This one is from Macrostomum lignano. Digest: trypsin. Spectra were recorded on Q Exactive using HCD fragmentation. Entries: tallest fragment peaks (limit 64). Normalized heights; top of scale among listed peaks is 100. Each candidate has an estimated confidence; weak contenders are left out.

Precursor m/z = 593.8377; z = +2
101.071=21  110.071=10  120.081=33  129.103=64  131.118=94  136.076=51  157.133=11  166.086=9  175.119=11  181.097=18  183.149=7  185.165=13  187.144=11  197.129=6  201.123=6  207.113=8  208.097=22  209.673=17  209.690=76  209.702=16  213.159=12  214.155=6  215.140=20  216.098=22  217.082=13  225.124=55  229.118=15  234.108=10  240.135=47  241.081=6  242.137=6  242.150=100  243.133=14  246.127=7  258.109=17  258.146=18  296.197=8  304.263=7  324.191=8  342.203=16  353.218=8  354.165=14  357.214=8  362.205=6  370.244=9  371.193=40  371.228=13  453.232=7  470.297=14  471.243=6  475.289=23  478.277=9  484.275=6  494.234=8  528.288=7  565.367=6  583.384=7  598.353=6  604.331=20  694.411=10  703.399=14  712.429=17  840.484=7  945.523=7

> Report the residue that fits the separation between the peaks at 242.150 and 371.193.
The observed gap, 129.043, agrees with the residue mass of glutamate (E), 129.043.

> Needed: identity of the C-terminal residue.
S (serine).

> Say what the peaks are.
234.108 y2, 475.289 y4, 604.331 y5, 703.399 y6, 945.523 y8, 242.150 b2, 371.193 b3, 484.275 b4, 840.484 b7, 216.098 y2-H2O, 217.082 y2-NH3, 528.288 y9-H2O²⁺, 225.124 b2-NH3, 354.165 b3-NH3, 214.155 a2, 324.191 internal-ELV-H2O, 342.203 internal-ELV, 353.218 internal-EKL-H2O, 357.214 internal-VEK, 370.244 internal-KLQ, 371.228 internal-EKL, 470.297 internal-LVEK, 471.243 internal-ELVE, 101.071 immonium Q

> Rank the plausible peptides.
LQELVEKLQS 0.99

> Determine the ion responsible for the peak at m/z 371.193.
m/z 371.193 is labelled b3, which refers to the first 3 residues (LQE), charge 1+.

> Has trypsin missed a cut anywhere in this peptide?
Cleavage was missed after K7, for a total of 1.

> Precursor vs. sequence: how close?
Since the calculated m/z is 593.8375, the error works out to +0.3 ppm.